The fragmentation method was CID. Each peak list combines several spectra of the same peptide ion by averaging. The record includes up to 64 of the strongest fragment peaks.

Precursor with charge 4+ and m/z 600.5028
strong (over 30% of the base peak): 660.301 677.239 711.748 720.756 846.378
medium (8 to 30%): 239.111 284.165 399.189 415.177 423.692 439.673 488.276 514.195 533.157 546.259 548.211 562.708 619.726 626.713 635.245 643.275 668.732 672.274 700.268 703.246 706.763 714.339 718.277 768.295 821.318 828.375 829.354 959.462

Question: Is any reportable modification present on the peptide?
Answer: No, there is none to report.

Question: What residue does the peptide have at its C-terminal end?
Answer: The residue is lysine (K).

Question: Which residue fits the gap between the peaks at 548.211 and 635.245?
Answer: Observed 87.034, residue mass 87.032, matched to serine (S).

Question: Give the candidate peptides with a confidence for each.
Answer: THDGHSWGMDNDSLWNFDHK - 99%

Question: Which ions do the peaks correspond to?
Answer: 239.111 [b2], 284.165 [y2], 399.189 [y3], 415.177 [y6-NH3++], 423.692 [y6++], 439.673 [b8++], 514.195 [internal NFDH], 546.259 [y4], 548.211 [b5], 562.708 [b10++], 619.726 [b11++], 635.245 [b6], 643.275 [y5-NH3], 660.301 [y5], 668.732 [b12-NH3++], 677.239 [b12++], 711.748 [b13-H2O++], 720.756 [b13++], 768.295 [b14-H2O++], 821.318 [b7], 828.375 [y6-H2O], 829.354 [y6-NH3], 846.378 [y6], 959.462 [y7]

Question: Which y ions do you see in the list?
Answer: y2, y3, y4, y5, y6 and y7.

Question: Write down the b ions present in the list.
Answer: b2, b5, b6, b7, b8, b10, b11, b12 and b13.

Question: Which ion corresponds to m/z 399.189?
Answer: The signal at m/z 399.189 is annotated y3: the last 3 residues (DHK), charge 1+.